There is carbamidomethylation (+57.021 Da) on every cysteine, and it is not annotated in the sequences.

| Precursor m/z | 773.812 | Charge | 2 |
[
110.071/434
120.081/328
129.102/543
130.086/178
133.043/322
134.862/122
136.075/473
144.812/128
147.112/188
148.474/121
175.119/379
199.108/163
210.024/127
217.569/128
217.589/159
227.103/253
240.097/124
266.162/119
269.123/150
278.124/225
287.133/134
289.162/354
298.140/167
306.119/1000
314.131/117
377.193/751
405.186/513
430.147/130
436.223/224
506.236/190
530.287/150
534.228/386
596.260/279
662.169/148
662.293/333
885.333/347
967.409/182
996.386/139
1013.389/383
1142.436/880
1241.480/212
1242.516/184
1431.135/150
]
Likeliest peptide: (pyro)-QGHVEQCECFGGR (almost certain, 99%)
PTMs: cyclisation to pyroglutamate on the N-terminus | Theoretical neutral mass: 1545.6089 Da | Backbone bonds with an ion: 8 of 12 | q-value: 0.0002 | Taxon: Homo sapiens
Matched peaks:
175.12 → y(1)
289.16 → y(3)
436.22 → y(4)
596.26 → y(5)
885.33 → y(7)
1013.39 → y(8)
1142.44 → y(9)
306.12 → b(3)
405.19 → b(4)
534.23 → b(5)
662.29 → b(6)
278.12 → a(3)
377.19 → a(4)
506.24 → a(5)
110.07 → Imm-H
120.08 → Imm-F
133.04 → Imm-C(cam)

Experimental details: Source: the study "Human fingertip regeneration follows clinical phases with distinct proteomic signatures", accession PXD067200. The sample was obtained from Homo sapiens. The sample: material: wound fluid; clinical group: fingertip amputation wound; treatment: silicone finger cap. The enzyme used for digestion was trypsin. Instrument for these spectra: Q Exactive HF.